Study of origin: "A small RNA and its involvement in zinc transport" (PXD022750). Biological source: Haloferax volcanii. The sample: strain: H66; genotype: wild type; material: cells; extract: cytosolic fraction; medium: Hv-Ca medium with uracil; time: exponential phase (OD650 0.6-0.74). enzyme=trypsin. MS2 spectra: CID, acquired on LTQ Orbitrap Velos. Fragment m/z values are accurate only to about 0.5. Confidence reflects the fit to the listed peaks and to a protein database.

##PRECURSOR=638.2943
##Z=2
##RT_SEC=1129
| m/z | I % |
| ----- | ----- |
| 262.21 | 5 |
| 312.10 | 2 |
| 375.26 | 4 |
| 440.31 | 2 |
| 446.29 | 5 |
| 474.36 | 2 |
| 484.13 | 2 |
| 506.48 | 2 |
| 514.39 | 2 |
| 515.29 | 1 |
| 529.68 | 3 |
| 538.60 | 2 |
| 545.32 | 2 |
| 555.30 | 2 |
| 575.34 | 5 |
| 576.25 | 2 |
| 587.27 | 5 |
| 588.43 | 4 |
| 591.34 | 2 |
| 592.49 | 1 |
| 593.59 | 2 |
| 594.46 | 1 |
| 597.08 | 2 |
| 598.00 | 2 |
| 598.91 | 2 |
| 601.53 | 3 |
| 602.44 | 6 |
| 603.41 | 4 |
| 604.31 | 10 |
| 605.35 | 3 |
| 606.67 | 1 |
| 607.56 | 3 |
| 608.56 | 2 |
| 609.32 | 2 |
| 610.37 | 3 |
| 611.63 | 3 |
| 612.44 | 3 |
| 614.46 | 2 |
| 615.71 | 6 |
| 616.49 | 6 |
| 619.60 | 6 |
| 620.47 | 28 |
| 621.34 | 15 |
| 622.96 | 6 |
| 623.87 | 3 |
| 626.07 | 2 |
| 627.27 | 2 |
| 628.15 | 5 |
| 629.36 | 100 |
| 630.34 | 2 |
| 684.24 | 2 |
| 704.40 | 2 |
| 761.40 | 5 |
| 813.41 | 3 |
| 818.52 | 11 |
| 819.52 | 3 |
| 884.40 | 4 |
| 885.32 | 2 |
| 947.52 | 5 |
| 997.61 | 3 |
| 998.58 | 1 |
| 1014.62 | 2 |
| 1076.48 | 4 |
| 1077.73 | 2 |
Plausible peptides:
- QAEEGGEEAISR (99%)
Modified residues: none; Precursor mass error: +0.1 ppm; Explained intensity: 48%; Protein: DUF7313 domain-containing protein (FQA18_17575, A0A558G164); Residues: 45-56; Observed mass: 1274.574 Da
What each peak is: 262.21 [y2], 375.26 [y3], 446.29 [y4], 575.34 [y5], 761.40 [y7], 818.52 [y8], 947.52 [y9], 1076.48 [y10], 555.30 [b6-NH3], 684.24 [b7-NH3], 813.41 [b8-NH3], 884.40 [b9-NH3], 629.36 [precursor-H2O++], 576.25 [y5 isotope], 819.52 [y8 isotope], 885.32 [b9-NH3 isotope]